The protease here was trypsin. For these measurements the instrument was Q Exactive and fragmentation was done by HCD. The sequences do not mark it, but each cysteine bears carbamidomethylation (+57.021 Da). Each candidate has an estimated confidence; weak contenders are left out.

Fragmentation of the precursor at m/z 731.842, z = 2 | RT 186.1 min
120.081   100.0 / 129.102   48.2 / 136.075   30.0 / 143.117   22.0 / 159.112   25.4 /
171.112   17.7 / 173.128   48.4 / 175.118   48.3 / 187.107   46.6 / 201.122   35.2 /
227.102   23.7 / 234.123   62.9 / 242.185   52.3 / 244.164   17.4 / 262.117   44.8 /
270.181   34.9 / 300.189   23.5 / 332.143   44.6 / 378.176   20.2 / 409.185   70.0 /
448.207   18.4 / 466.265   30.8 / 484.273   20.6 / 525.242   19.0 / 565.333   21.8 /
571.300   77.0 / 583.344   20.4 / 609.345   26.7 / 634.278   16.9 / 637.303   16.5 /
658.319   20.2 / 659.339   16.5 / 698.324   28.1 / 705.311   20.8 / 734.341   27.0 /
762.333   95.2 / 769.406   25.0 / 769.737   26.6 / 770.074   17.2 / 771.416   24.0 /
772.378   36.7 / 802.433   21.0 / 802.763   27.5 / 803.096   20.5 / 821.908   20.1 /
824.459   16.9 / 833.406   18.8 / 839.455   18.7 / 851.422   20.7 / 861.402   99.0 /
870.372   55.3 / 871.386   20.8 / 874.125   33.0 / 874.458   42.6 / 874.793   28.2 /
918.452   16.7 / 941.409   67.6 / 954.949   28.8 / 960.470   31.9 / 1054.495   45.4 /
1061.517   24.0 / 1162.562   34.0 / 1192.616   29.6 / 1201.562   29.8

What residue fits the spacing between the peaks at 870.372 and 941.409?
A gap of 71.037 fits alanine (A), residue mass 71.037.

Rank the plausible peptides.
* NFFLAGDYTMQR	firm

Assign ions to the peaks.
120.081 [F immonium] | 136.075 [Y immonium] | 175.118 [y1] | 234.123 [a2] | 262.117 [b2] | 409.185 [b3] | 698.324 [y5] | 870.372 [y7] | 941.409 [y8] | 1054.495 [y9] | 1201.562 [y10]

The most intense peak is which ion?
m/z 120.081 represents F immonium, namely the immonium ion of phenylalanine.

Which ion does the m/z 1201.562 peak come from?
Ion y10 is the peak at m/z 1201.562: the last 10 residues (FLAGDYTMQR), charge 1+.

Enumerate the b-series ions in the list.
b2 and b3.

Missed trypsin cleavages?
None were missed.